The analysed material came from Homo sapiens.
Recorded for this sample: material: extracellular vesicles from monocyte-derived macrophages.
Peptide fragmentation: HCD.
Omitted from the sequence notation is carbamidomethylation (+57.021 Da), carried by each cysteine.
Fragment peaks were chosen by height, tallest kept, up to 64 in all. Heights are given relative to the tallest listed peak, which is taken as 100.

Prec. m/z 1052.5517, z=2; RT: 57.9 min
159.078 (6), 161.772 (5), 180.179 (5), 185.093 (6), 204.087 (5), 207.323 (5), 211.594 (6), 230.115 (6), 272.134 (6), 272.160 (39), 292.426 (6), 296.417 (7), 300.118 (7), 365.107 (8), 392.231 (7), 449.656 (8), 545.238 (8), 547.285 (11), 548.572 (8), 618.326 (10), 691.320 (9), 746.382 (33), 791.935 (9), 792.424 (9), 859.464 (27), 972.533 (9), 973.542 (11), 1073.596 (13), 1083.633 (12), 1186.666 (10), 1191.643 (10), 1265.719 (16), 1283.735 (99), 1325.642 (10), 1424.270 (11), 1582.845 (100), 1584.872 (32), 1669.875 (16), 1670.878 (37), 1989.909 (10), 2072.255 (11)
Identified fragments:
547.285	y5
618.326	y6 +A
746.382	y7 +Q
859.464	y8 +L
1073.596	y10 +TL
1283.735	y12 +PL
1582.845	y15 +PSD
791.935	y15^2
1669.875	y16 +S
159.078	b2 +SA
272.160	b3 +L
1265.719	y12-H2O
185.093	internal SP
300.118	internal PSD
Candidate peptides: {"SALYSPSDPLTLLQADTVRG": "confident, 99%"}
Modifications: none
Formula: C92H150N24O32
Theoretical neutral mass: 2103.0848 Da
Explained intensity: 59%
Cleavages seen: 10 of 19
Protein: Sulfhydryl oxidase 1 (QSOX1, O00391)
Residues: 33-52
Neutral mass: 2103.089 Da
Residues whose order the peaks leave open: S1-A2, P6-D8, P9-L10, T11-L12, D16-G20